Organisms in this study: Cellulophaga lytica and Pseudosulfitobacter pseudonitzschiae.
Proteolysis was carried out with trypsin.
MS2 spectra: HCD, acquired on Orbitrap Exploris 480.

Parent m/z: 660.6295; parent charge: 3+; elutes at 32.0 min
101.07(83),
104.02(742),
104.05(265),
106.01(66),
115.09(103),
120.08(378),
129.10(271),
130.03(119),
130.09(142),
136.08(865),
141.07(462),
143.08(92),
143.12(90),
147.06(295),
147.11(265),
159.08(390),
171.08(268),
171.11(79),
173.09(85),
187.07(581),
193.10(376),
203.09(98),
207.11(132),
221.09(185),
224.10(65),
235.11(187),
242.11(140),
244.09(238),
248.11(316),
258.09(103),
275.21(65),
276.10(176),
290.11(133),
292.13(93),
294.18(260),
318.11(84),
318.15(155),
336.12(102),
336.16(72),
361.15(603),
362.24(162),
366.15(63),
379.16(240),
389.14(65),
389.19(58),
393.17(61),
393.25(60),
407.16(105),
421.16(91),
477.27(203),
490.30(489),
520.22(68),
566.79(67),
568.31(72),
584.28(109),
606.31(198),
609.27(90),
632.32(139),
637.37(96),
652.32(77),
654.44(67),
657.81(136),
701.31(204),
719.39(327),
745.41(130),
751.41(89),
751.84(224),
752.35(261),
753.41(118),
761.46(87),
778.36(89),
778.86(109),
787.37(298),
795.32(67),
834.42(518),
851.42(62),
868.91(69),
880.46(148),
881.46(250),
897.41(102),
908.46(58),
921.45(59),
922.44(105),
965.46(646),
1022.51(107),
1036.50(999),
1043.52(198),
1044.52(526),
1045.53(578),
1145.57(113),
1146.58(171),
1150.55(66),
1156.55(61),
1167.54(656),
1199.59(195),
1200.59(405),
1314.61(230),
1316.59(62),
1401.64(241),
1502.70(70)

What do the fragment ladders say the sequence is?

The neutral mass is 1978.867 Da for the 3+ precursor at m/z 660.6295.

y ions: C-terminus first, starting mass water plus a proton (19.018):
y1 147.11: +128.09 = K
y2 275.21: +128.10 = K
y3 362.24: +87.03 = S
y4 477.27: +115.03 = D
y5 606.31: +129.04 = E
y6 719.39: +113.08 = L/I
y7 834.42: +115.03 = D
y8 965.46: +131.04 = M
y9 1036.50: +71.04 = A
y10 1167.54: +131.04 = M
y11 1314.61: +147.07 = F
y12 1401.64: +87.03 = S
y13 1502.70: +101.06 = T
From the last y ion to the intact peptide (MH+): 477.17 = an unassigned stretch

The b series is read from the N-terminus and starts from a proton (1.007):
b ion 187.07: +186.06 = perhaps W, or A + D, or E + G (order unknown)
b ion 244.09: +57.02 = G
b ion 407.16: +163.07 = Y

The complement of y 1502.70 lies 71.02 from b 407.16: A

Partial sequence: [186.06 Da]GYATSFMAMDLEDSKK. L is written for L/I.

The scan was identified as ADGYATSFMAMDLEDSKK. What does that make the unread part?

AD weighs 186.064, for the gap of 186.06.
Total: 1978.865 Da calculated, 1978.867 Da from the precursor.

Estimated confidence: firm
Fragment matches: 147.11 is y1 +K, 275.21 is y2 +K, 362.24 is y3 +S, 477.27 is y4 +D, 606.31 is y5 +E, 719.39 is y6 +L, 834.42 is y7 +D, 965.46 is y8 +M, 1036.50 is y9 +A, 1167.54 is y10 +M, 584.28 is y10++, 1314.61 is y11 +F, 657.81 is y11++, 1401.64 is y12 +S, 1502.70 is y13 +T, 751.84 is y13++, 787.37 is y14++ +A, 868.91 is y15++ +Y, 897.41 is y16++ +G, 187.07 is b2 +AD, 244.09 is b3 +G, 407.16 is b4 +Y, 129.10 is y1-H2O, 130.09 is y1-NH3, 778.36 is y14-H2O++, 778.86 is y14-NH3++, 389.14 is b4-H2O, 795.32 is b8-H2O, 159.08 is a2, 379.16 is a4, 173.09 is internal AT, 193.10 is internal GY-CO, 203.09 is internal MA, 207.11 is internal YA-CO, 221.09 is internal GY, 235.11 is internal YA, 292.13 is internal GYA, 336.12 is internal DGY, 366.15 is internal SFM, 104.05 is imm M, 120.08 is imm F, 136.08 is imm Y, 752.35 is y13++ isotope